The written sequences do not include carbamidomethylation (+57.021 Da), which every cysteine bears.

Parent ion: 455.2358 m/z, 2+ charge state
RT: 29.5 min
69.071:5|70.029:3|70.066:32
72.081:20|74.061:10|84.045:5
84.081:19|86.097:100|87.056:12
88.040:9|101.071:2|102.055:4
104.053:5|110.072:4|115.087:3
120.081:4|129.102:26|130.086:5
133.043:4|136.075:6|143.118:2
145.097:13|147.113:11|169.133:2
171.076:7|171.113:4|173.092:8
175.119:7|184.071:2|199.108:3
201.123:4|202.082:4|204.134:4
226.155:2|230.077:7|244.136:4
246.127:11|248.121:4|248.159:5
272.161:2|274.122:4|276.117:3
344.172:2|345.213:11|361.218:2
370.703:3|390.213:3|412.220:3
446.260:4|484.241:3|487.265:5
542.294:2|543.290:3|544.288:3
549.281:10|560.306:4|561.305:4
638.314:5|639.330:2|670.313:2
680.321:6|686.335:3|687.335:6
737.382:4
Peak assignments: 147.113 y1 +K | 248.159 y2 +T | 638.314 y6 | 737.382 y7 +V | 173.092 b2 +TA | 272.161 b3 +V | 129.102 y1-H2O | 130.086 y1-NH3 | 74.061 a1 | 145.097 a2 | 72.081 imm. V | 84.081 imm. K-NH3 | 88.040 imm. D | 120.081 imm. F
Proposed sequence: TAVADGFTK
How sure: 45%

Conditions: Derived from Giardia lamblia ATCC 50803. Conditions of this sample: material: trophozoite cells; medium: TYI-S-33; strain: WB-C6; genotype: parental, metronidazole sensitive. The peptides result from digestion with trypsin. Spectra were acquired by HCD fragmentation; the instrument was Q Exactive Plus.